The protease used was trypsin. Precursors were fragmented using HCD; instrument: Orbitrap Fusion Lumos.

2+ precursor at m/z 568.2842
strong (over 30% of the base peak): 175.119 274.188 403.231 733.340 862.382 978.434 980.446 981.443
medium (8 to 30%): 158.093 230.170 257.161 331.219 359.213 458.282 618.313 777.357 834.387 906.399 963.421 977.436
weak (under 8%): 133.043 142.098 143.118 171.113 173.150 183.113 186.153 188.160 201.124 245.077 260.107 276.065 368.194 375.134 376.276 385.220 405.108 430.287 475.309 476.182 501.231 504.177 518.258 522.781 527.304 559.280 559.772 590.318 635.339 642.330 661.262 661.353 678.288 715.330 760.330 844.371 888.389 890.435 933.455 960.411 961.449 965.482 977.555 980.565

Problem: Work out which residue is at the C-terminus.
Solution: Arginine, R.

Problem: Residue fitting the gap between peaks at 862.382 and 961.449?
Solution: Between the peaks lies a gap of 99.067, matching valine (V), for which the residue mass is 99.068.

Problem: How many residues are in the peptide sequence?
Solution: Residues: 7.

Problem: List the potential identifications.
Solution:
1. (tmt)-EVC(cam)DEVR (prob. 99%)

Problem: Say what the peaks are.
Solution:
733.34 b4
862.38 b5
274.19 y2
175.12 y1
403.23 y3
777.36 y6
359.21 b1
834.39 a5
458.28 b2
230.17 cleaved tag
618.31 b3
158.09 y1-NH3
331.22 a1
257.16 y2-NH3
678.29 y5
961.45 b6
405.11 C(cam)DE internal
430.29 a2
933.46 a6
504.18 VC(cam)DE internal
590.32 a3
276.07 C(cam)D internal
385.22 y3-H2O
518.26 y4
559.28 prec-H2O 2+
245.08 DE internal
375.13 VC(cam)D internal
661.26 y5-NH3
501.23 y4-NH3
133.04 imm C(cam)
844.37 b5-H2O
715.33 b4-H2O
260.11 VC(cam) internal
559.77 prec-NH3 2+
760.33 y6-NH3

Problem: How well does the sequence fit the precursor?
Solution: The calculated m/z equals 568.2844; accordingly, the error equals -0.3 ppm.

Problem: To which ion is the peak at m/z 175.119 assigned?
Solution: m/z 175.119 is assigned as y1, that is, the last residue (R), charge 1+.

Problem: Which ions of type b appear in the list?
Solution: b1, b2, b3, b4, b5 and b6.

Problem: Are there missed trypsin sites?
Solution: Missed sites: 0.